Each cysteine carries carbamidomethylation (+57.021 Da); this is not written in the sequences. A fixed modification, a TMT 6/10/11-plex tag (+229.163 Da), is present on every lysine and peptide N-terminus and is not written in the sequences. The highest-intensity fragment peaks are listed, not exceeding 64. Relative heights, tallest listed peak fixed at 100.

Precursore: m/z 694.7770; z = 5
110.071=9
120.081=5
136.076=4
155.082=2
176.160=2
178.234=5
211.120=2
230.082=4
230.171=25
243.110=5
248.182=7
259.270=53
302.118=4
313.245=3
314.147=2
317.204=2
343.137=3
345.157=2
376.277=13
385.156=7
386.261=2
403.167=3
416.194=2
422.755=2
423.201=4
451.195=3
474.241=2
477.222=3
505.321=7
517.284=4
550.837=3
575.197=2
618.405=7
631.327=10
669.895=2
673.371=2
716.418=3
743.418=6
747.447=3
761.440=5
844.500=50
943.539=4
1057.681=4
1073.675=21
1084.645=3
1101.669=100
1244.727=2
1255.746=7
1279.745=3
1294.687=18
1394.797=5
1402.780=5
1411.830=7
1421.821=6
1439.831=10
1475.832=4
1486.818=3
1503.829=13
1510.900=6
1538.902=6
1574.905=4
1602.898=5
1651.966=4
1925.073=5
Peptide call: SAENIKPGM[Oxidation]TVIAGNAFPDTHPEIEK
How sure: near certain
Modified residues: oxidation on M9
Calculated mass: 3468.8531 Da
Precursor error: -1.3 ppm
Intensity explained: 67%
Bond coverage: 14 of 25
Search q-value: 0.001
Protein: UDP-N-acetylmuramate--L-alanine ligase (murC, P40778)
Species: Bacillus subtilis
Neutral mass: 3468.849 Da
Peptide ends: one end was not made by the enzyme
Peak identities: 376.28: y(1); 505.32: y(2); 618.41: y(3); 747.45: y(4); 844.50: y(5); 422.76: y(5)²⁺; 1294.69: y(9); 317.20: b(1); 517.28: b(3); 631.33: b(4); 1101.67: b(6); 1255.75: b(8); 1402.78: b(9); 1503.83: b(10); 1602.90: b(11); 1084.65: b(6)-NH3; 1439.83: b(10)-CH4SO; 743.42: b(10)-H2O²⁺; 1538.90: b(11)-CH4SO; 1073.68: a(6); 1475.83: a(10); 1574.91: a(11); 155.08: internal PG; 243.11: internal AGN; 302.12: internal PGM[Oxidation]; 314.15: internal AGNA; 403.17: internal PGM[Oxidation]T; 451.20: internal PDTH; 110.07: imm(H); 120.08: imm(F); 230.17: whole tag

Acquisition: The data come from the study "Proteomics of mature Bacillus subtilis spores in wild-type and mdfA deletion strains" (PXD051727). The sample material stems from Bacillus subtilis PY79. The sample: strain: PY79; material: mature spores; extract: high pH reversed-phase peptide fraction; fraction: 4. Proteins were proteolysed with trypsin. MS/MS acquired on Orbitrap Fusion.